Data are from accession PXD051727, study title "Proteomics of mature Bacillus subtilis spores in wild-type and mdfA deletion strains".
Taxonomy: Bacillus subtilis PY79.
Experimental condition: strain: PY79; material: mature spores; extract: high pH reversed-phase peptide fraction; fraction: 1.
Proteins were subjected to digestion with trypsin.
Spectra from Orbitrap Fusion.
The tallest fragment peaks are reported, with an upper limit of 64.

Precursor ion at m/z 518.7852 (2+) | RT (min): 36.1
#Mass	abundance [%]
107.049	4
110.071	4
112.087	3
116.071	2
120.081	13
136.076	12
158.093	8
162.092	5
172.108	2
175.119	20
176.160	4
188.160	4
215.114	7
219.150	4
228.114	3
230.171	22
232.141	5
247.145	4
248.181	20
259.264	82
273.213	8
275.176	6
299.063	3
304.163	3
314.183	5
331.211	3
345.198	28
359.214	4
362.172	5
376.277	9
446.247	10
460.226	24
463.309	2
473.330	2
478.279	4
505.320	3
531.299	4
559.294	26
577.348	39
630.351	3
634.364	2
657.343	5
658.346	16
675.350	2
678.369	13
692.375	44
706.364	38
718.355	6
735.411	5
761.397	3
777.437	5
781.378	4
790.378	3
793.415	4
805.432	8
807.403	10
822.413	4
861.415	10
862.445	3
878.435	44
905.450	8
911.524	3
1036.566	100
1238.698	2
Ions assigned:
* 1036.566 = p
* 692.375 = y6
* 577.348 = y5
* 706.364 = b4
* 345.198 = b1
* 559.294 = b3
* 460.226 = b2
* 230.171 = intact tag
* 175.119 = y1
* 678.369 = a4
* 120.081 = immonium F
* 158.093 = y1-NH3
* 805.432 = b5
* 215.114 = y2-NH3
* 232.141 = y2
* 362.172 = internal-DVF
* 314.183 = y3-NH3
* 777.437 = a5
* 478.279 = y4
* 531.299 = a3
* 331.211 = y3
* 112.087 = immonium R-NH3
* 675.350 = y6-NH3
Leading candidate: [+229.1629]-N[+0.9840]DVFVGR
Certainty: 0.99
Modifications: a TMT 6/10/11-plex tag on the N-terminus and deamidation on N1; Formula: C43[13C]4H74N11[15N]O14; Theoretical neutral mass: 1035.5552 Da; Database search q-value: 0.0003; Protein: Aspartate-semialdehyde dehydrogenase (asd, Q04797); Residues: 299-305; Taxon: Bacillus subtilis; Observed mass: 1035.556 Da; Residues the ladder does not order: none